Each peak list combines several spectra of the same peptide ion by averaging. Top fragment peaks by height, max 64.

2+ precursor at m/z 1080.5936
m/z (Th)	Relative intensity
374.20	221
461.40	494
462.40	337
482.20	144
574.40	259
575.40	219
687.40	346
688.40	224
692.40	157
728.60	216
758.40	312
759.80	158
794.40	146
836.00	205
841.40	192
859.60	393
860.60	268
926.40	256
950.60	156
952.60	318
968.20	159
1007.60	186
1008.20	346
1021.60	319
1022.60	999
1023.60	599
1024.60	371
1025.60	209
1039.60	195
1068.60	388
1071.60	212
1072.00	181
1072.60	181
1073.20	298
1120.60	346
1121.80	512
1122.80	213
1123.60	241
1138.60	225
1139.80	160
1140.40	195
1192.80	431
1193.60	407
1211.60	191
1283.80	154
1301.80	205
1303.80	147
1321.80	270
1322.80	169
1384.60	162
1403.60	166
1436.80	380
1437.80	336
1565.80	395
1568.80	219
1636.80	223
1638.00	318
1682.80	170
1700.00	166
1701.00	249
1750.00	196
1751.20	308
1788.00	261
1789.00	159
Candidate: LPTVLAEDEAVYTALISNIK 99%
Molecular formula: C98H162N22O32 | Calculated mass: 2159.1726 Da | Backbone bonds with an ion: 14 of 19 | Stretches of unproven order: L1-V4, N18-K20
Peak identities: 1022.60 y9, 1023.60 y9+i, 1121.80 y10, 461.40 y4, 1192.80 y11, 1565.80 y14, 859.60 y8, 1436.80 y13, 687.40 y6, 1120.60 b11-H2O, 1437.80 y13+i, 1021.60 b10-H2O, 758.40 y7, 1321.80 y12, 860.60 y8+i, 574.40 y5, 1138.60 b11, 1636.80 y15, 374.20 y3, 1568.80 b15-H2O, 1122.80 y10+i, 1071.60 precursor-H2O(2+), 1301.80 b12, 1750.00 y16, 1039.60 b10, 1322.80 y12+i, 1700.00 b16, 1384.60 b13-H2O, 950.60 b9-H2O, 1283.80 b12-H2O, 1303.80 y12-H2O

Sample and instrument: Taxon: Danio rerio. The data were collected using CID fragmentation. Fragment m/z values are accurate only to about 0.5.